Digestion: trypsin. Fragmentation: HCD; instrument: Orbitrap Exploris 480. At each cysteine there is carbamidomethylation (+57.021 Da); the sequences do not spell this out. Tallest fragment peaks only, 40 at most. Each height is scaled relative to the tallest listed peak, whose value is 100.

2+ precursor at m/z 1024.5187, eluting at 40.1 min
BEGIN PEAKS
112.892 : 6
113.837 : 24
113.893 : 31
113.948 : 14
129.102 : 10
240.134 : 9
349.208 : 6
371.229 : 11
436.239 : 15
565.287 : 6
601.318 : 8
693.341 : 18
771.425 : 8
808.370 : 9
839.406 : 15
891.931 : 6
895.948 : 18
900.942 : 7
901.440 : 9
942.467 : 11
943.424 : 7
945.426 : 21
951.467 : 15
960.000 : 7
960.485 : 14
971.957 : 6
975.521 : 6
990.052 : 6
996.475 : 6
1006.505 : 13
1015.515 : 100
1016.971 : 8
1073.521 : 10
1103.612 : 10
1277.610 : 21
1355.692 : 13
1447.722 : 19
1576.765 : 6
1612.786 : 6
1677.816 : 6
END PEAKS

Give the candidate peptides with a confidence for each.
EKLTEGLGFKHDQESTTK (0.99)

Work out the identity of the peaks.
349.21 -> y3; 436.24 -> y4; 565.29 -> y5; 693.34 -> y6; 808.37 -> y7; 945.43 -> y8; 1073.52 -> y9; 1277.61 -> y11; 1447.72 -> y13; 1576.77 -> y14; 1677.82 -> y15; 839.41 -> y15++; 895.95 -> y16++; 960.00 -> y17++; 371.23 -> b3; 601.32 -> b5; 771.43 -> b7; 975.52 -> b9; 1103.61 -> b10; 1355.69 -> b12; 1612.79 -> b14; 900.94 -> b16++; 951.47 -> b17++; 129.10 -> y1-H2O; 240.13 -> b2-H2O; 891.93 -> b16-H2O++; 942.47 -> b17-H2O++; 1015.52 -> p-H2O++; 901.44 -> b16++ M+1

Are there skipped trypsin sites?
2 in total, after K2 and K10.

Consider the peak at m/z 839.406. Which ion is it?
The peak at m/z 839.406 is the ion y15++, which here means the last 15 residues (TEGLGFKHDQESTTK), charge 2+.

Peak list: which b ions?
b3, b5, b7, b9, b10, b12, b14, b16 and b17.

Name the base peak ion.
You are looking at p-H2O++ at m/z 1015.515, which corresponds to the whole peptide after loss of water.